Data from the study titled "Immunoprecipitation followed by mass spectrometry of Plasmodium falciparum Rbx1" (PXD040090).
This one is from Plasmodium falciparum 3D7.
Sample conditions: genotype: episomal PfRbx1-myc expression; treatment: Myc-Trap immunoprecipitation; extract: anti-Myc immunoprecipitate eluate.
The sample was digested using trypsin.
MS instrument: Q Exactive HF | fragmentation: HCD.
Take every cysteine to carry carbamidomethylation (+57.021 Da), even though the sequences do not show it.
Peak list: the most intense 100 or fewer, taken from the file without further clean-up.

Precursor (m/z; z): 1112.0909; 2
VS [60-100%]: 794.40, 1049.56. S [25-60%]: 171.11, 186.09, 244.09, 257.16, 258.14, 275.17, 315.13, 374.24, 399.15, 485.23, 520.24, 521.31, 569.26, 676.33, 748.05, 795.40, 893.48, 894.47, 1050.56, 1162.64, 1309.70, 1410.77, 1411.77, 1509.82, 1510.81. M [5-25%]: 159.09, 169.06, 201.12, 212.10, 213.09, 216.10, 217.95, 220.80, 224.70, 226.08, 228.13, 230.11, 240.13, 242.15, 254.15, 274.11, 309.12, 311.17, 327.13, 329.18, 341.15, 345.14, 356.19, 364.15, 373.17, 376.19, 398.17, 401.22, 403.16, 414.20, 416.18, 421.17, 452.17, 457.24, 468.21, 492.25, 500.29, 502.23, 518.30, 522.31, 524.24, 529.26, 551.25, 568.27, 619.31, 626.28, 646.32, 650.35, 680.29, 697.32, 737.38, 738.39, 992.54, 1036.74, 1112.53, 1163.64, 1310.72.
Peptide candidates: {"AVANETQVTFIGVVGSEFVQK": "firm"}
Chemical formula: C100H159N25O32; Theoretical neutral mass: 2222.1583 Da; Backbone bonds with an ion: 17 of 20; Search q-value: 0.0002; Source protein: 26S protease regulatory subunit 6B, putative (PF3D7_0413600, Q8I1V1); Location: 191-211
Peak assignments:
| m/z | ion |
|---|---|
| 275.17 | y2 |
| 374.24 | y3 |
| 521.31 | y4 |
| 650.35 | y5 |
| 737.38 | y6 |
| 794.40 | y7 |
| 893.48 | y8 |
| 992.54 | y9 |
| 1049.56 | y10 |
| 1162.64 | y11 |
| 1309.70 | y12 |
| 1410.77 | y13 |
| 1509.82 | y14 |
| 171.11 | b2 |
| 242.15 | b3 |
| 356.19 | b4 |
| 485.23 | b5 |
| 257.16 | y2-H2O |
| 258.14 | y2-NH3 |
| 468.21 | b5-NH3 |
| 568.27 | b6-H2O |
| 569.26 | b6-NH3 |
| 697.32 | b7-NH3 |
| 457.24 | a5 |
| 186.09 | internal AN |
| 201.12 | internal VT |
| 212.10 | internal TQ-H2O |
| 216.10 | internal NE-CO |
| 226.08 | internal NE-H2O |
| 228.13 | internal QV |
| 230.11 | internal TQ |
| 244.09 | internal NE |
| 315.13 | internal ANE |
| 364.15 | internal SEF |
| 373.17 | internal VGSE |
| 414.20 | internal VANE |
| 416.18 | internal ANET |
| 421.17 | internal GSEF |
| 522.31 | y4 M+1 |
| 795.40 | y7 M+1 |
| 1050.56 | y10 M+1 |
| 1163.64 | y11 M+1 |
| 1411.77 | y13 M+1 |
| 1510.81 | y14 M+1 |